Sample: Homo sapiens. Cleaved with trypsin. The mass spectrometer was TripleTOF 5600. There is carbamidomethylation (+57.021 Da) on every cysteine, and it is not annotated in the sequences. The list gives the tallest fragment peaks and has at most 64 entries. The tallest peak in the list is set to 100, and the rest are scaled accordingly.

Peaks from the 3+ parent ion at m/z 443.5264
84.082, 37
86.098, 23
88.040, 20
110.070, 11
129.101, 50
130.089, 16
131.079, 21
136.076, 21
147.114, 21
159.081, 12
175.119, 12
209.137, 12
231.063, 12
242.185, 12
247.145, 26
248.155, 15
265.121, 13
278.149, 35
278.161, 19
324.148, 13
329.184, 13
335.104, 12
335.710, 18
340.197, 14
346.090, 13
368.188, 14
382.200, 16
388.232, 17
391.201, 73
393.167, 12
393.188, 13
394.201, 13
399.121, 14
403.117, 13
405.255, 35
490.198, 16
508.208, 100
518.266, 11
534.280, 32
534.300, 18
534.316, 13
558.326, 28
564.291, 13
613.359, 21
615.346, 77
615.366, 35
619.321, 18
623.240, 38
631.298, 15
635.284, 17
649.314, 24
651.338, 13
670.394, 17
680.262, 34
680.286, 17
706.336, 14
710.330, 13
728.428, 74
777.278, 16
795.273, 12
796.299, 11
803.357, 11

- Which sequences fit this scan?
  KIYEDGDDDMK
Est. probability: 0.99

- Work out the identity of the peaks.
  84.082 -> immonium K-NH3 | 86.098 -> immonium L/I | 88.040 -> immonium D | 129.101 -> y1-H2O | 130.089 -> y1-NH3 | 136.076 -> immonium Y | 147.114 -> y1 | 242.185 -> b2 | 278.149 -> y2 | 346.090 -> DDD internal | 388.232 -> b3-NH3 | 393.188 -> y3 | 405.255 -> b3 | 490.198 -> y4-H2O | 508.208 -> y4 | 534.300 -> b4 | 623.240 -> y5 | 631.298 -> b5-H2O | 649.314 -> b5 | 680.262 -> y6 | 706.336 -> b6 | 777.278 -> y7-H2O | 795.273 -> y7 | 803.357 -> b7-H2O